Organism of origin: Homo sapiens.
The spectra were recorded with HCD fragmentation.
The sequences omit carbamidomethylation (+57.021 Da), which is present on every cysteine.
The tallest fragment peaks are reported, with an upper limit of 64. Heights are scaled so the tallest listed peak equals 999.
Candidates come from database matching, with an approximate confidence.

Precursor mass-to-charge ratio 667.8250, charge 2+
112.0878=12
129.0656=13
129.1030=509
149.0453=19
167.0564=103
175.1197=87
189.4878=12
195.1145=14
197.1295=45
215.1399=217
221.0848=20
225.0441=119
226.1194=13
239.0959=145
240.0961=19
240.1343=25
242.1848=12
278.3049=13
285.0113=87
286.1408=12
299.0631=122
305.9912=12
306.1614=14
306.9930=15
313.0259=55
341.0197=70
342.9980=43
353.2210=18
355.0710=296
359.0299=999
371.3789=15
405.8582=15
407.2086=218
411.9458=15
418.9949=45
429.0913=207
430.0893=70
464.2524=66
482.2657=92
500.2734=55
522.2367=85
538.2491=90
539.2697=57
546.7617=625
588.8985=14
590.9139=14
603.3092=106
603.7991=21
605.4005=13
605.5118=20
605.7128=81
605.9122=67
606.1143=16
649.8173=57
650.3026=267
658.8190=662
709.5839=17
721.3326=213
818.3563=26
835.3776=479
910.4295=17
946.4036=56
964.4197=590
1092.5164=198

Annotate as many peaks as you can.
y1 +R (175.1197), y2 +M (306.1614), y3 +T (407.2086), y4 +D (522.2367), y5 +Q (650.3026), y6 +A (721.3326), y7 +N (835.3776), y8 +E (964.4197), y9 +K (1092.5164), y9 2+ (546.7617), y10 2+ +I (603.3092), b4 (500.2734), y7-NH3 (818.3563), y8-H2O (946.4036), y9-NH3 2+ (538.2491), b3-H2O (353.2210), b4-H2O (482.2657), b8-H2O (910.4295), a2 (215.1399), precursor-H2O 2+ (658.8190), immonium R-NH3 (112.0878)

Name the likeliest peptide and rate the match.
EIKENAQDTMR [0.99]